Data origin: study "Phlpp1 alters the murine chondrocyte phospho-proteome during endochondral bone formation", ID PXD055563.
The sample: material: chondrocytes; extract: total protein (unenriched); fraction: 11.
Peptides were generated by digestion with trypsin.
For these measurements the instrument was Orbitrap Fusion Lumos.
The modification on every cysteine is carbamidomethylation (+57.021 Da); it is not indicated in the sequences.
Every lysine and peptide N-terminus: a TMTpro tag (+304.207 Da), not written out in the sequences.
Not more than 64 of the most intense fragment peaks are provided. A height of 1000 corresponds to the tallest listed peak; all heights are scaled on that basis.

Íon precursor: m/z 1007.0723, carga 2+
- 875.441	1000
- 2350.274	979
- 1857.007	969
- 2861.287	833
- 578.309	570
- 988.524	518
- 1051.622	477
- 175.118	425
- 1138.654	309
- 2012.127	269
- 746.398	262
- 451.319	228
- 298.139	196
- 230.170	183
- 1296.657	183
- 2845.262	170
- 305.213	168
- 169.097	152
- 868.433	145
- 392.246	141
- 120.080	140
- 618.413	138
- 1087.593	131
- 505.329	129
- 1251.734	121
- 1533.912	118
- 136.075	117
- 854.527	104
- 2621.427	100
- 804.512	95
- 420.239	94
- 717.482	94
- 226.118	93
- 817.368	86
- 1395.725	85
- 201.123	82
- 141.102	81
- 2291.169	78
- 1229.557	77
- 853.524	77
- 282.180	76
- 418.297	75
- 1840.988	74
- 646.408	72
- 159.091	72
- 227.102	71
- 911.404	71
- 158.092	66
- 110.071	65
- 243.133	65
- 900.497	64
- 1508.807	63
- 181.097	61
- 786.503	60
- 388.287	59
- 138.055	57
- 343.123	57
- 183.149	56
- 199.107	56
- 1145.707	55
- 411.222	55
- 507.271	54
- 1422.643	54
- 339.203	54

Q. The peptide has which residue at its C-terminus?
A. Arginine, symbol R.

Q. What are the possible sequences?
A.
1. SLLVSVLEYQTAVMR: 0.99

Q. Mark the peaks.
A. 136.075 = imm. Y, 158.092 = y1-17, 175.118 = y1, 305.213 = whole tag, 392.246 = b1, 505.329 = b2, 618.413 = b3, 717.482 = b4, 746.398 = y13-17^2, 786.503 = b5-18, 804.512 = b5, 868.433 = y7, 1145.707 = b8, 1296.657 = y11, 1395.725 = y12, 1508.807 = y13

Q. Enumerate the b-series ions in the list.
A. b1, b2, b3, b4, b5 and b8.

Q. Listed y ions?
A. y1, y7, y11, y12 and y13.

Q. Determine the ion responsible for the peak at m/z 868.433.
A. What appears at m/z 868.433 is y7, namely the last 7 residues (YQTAVMR), charge 1+.